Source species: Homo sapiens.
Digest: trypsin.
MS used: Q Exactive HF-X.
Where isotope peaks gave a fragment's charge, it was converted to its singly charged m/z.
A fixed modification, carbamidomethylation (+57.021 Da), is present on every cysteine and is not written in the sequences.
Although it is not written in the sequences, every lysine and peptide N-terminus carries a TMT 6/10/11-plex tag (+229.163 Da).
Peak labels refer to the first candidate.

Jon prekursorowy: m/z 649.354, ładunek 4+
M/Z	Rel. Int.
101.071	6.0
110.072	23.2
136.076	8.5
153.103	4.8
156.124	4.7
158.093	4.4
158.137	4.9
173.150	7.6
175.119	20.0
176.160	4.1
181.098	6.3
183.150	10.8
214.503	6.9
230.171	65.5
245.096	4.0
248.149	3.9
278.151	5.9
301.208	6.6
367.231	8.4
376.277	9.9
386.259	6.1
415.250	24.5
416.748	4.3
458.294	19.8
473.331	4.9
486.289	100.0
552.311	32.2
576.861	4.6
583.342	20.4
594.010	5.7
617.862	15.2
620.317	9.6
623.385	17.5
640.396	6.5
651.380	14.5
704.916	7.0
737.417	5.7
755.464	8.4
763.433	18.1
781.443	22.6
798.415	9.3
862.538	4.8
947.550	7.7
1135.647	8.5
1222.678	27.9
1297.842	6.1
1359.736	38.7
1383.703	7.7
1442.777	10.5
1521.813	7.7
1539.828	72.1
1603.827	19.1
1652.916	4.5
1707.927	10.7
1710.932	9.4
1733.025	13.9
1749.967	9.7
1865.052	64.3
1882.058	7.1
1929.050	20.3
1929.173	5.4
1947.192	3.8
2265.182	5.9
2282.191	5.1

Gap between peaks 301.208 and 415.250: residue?
The gap is 114.042, which matches asparagine (N), residue mass 114.043.

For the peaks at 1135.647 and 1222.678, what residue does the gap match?
The residue mass of serine (S) is 87.032, which matches the gap of 87.031.

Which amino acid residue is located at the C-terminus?
The residue is arginine (R).

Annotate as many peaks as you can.
110.072,immonium H
136.076,immonium Y
158.093,y1-NH3
175.119,y1
230.171,tag ion
301.208,b1
415.250,b2
458.294,a3
486.289,b3
583.342,b4
620.317,y5
763.433,b6-H2O
781.443,b6
1135.647,y8
1222.678,y9
1359.736,y10
1442.777,y11-CH4SO
1539.828,y12-CH4SO
1603.827,y12
1652.916,y13-CH4SO
1749.967,y14-CH4SO

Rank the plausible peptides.
ANAPPTPLPM[Oxidation]HSSKAPAYNR
ID confidence: firm